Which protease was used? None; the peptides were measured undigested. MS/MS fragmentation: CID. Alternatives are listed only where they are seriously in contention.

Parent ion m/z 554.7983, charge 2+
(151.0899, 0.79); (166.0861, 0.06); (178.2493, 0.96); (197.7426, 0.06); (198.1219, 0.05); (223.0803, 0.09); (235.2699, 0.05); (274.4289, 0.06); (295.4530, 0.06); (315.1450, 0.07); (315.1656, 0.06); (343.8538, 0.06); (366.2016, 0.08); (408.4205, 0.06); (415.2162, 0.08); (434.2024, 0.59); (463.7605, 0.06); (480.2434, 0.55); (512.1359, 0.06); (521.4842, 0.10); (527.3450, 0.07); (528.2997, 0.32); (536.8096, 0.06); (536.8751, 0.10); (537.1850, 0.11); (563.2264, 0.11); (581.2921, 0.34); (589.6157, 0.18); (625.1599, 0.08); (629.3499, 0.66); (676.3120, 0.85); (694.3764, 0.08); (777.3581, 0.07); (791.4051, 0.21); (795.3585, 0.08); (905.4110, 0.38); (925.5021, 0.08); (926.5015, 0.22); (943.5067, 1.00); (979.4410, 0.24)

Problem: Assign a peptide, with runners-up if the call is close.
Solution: VSVELTNSLF (prob. 99%)

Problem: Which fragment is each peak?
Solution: 943.5067 -> b9+; 629.3499 -> b6+; 480.2434 -> y4+; 581.2921 -> y5+; 528.2997 -> b5+; 694.3764 -> y6+; 366.2016 -> y3+; 925.5021 -> b9-H2O+; 415.2162 -> b4+; 315.1656 -> internal-NSL; 166.0861 -> y1+

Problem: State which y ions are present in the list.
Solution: y1, y3, y4, y5 and y6.

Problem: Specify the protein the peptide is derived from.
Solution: Junction plakoglobin (JUP, P14923), residues 664 to 673.

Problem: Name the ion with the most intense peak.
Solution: Ion: b9+. m/z: 943.5067. Corresponds to the first 9 residues (VSVELTNSL), charge 1+.